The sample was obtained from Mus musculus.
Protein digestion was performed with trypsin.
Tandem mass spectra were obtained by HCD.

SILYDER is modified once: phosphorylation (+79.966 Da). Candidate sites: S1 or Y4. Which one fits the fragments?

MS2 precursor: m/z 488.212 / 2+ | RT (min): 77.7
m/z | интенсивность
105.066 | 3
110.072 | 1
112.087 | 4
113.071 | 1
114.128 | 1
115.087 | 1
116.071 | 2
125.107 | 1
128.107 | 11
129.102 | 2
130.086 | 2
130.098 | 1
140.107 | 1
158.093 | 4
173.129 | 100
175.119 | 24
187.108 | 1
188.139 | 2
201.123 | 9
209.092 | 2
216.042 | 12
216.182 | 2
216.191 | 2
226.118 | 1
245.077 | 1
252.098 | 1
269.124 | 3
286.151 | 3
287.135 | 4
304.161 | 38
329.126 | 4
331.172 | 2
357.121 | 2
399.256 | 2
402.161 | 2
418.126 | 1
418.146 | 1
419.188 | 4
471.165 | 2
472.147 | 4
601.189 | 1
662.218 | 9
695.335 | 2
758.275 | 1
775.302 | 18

The modification is assigned to Y4: SILY[+79.9663]DER. The ion evidence from b2 at 201.123, y4 at 662.218 and y5 at 775.302 matches a modified Y4 and not a modification on S1.

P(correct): 0.99
Annotation: 173.129 [a2], 304.161 [y2], 175.119 [y1], 775.302 [y5], 216.042 [immonium Y(ph)], 662.218 [y4], 201.123 [b2], 472.147 [internal-LY[+79.9663]D], 158.093 [y1-NH3], 329.126 [internal-LY[+79.9663]-CO], 287.135 [y2-NH3], 112.087 [immonium R-NH3], 419.188 [y3], 286.151 [y2-H2O], 357.121 [internal-LY[+79.9663]], 402.161 [y3-NH3], 758.275 [y5-NH3], 245.077 [internal-DE], 601.189 [internal-LY[+79.9663]DE]